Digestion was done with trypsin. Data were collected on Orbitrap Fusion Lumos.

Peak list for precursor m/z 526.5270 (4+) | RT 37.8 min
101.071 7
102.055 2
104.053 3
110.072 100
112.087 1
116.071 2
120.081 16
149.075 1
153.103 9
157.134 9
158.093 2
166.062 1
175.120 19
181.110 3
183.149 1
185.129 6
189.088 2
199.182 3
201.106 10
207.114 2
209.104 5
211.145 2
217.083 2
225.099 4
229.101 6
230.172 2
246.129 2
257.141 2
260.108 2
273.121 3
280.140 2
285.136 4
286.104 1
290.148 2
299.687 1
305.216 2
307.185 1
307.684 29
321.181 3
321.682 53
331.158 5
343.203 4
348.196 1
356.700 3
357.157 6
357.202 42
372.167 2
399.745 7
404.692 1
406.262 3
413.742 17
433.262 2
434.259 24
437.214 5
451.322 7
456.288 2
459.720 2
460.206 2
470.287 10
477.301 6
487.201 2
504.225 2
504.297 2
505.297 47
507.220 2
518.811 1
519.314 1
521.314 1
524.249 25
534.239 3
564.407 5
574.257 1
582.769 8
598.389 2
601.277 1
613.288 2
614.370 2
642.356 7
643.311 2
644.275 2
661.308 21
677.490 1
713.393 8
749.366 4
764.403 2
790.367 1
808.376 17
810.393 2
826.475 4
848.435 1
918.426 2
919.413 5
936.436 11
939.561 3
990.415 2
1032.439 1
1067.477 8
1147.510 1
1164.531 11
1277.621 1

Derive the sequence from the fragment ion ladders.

The precursor's neutral mass is 2102.079 Da, given m/z 526.5270 and charge 4+.

y series, reading in from the C-terminus, initial value water plus a proton (19.018):
y1 175.120: +156.102 = R
y2 290.148: +115.028 = D
y3 437.214: +147.066 = F
y4 524.249: +87.035 = S
y5 661.308: +137.059 = H
y6 808.376: +147.068 = F
y7 936.436: +128.060 = Q
y8 1067.477: +131.041 = M
y9 1164.531: +97.054 = P
y10 1277.621: +113.090 = L/I
Whole peptide (MH+) minus the last y ion: 825.47 = a gap that this step does not resolve

We read the b series from the N-terminus, starting from a proton (1.007):
b1 434.259: +433.252 = E with the terminal +304.21
b2 505.297: +71.038 = A
b3 642.356: +137.059 = H
b4 713.393: +71.037 = A
b5 826.475: +113.082 = L/I
b6 939.561: +113.086 = L/I

The matching sequence is [TMTpro]-EAHAILPMQFHSFDR, which has a calculated mass of 2102.069 Da. The steps do not tell L from I, so the letters chosen there are not shown by the ladders.

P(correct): 0.99
Annotated peaks: {"imm Q": 101.071, "imm E": 102.055, "imm M": 104.053, "imm H": 110.072, "imm R-NH3": 112.087, "imm F": 120.081, "internal AI-CO": 157.134, "y1-NH3": 158.093, "y1": 175.120, "internal AH-CO": 181.110, "internal LP-CO": 183.149, "internal AI": 185.129, "internal PM-CO": 201.106, "internal AH": 209.104, "internal LP": 211.145, "internal HS": 225.099, "internal PM": 229.101, "internal FH-CO": 257.141, "internal MQ": 260.108, "y2-NH3": 273.121, "internal AHA": 280.140, "internal FH": 285.136, "y2": 290.148, "intact tag": 305.216, "b3^2": 321.682, "y5^2": 331.158, "b4-H2O^2": 348.196, "b4^2": 357.202, "internal FHS": 372.167, "y6^2": 404.692, "a1": 406.262, "b5^2": 413.742, "b1": 434.259, "y3": 437.214, "y7-H2O^2": 459.720, "y7-NH3^2": 460.206, "b6^2": 470.287, "a2": 477.301, "b2": 505.297, "y4-NH3": 507.220, "b7^2": 518.811, "b7^2 13C": 519.314, "y4": 524.249, "y8^2": 534.239, "y9-NH3^2": 574.257, "y9^2": 582.769, "b3": 642.356, "y5-NH3": 644.275, "y5": 661.308, "b4": 713.393, "y6-H2O": 790.367, "y6": 808.376, "b5": 826.475, "y7-H2O": 918.426, "y7-NH3": 919.413, "y7": 936.436, "b6": 939.561, "y8": 1067.477, "y9-NH3": 1147.510, "y9": 1164.531, "y10": 1277.621}